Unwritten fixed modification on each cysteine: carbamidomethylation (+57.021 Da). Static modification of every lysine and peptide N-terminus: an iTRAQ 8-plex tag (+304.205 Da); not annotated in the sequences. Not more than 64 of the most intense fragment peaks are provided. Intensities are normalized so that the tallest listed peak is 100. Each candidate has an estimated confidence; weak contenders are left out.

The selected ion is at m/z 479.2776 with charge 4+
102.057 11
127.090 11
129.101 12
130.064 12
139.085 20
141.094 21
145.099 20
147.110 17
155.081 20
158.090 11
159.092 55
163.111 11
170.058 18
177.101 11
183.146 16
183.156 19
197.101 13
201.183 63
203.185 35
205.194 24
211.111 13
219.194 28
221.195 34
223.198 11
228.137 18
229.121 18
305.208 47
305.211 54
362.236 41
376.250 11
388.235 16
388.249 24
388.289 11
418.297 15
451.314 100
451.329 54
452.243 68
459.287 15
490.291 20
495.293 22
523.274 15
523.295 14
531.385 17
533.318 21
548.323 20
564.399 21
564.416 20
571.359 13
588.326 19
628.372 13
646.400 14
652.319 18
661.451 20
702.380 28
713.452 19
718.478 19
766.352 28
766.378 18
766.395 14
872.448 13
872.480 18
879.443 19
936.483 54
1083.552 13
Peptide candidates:
1. M(ox)AENLGFLGPLK (99%)
Molecular formula: C73[13C]14H144N20[15N]2O23S
Calculated monoisotopic mass: 1913.0906 Da
Precursor error: -4.8 ppm
Bond coverage: 11 of 11
Protein match: Succinate--CoA ligase [ADP-forming] subunit beta, mitochondrial (SUCLG2, A0ABI7W6B3)
Location: 207-218
Species: Felis catus
Precursor neutral mass: 1913.081 Da
Assignments: 305.211 -> whole tag; 451.314 -> y1; 452.243 -> b1; 459.287 -> b2-CH4SO; 495.293 -> a2; 523.295 -> b2; 564.399 -> y2; 588.326 -> b3-CH4SO; 652.319 -> b3; 661.451 -> y3; 718.478 -> y4; 766.378 -> b4; 879.443 -> b5; 936.483 -> b6; 1083.552 -> b7

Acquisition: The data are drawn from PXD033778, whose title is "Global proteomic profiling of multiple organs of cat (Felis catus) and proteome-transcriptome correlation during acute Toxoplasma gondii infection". Sample: Felis catus. Sample details: time: 7 days post-infection. The digesting enzyme was trypsin. The instrument in this experiment was TripleTOF 5600.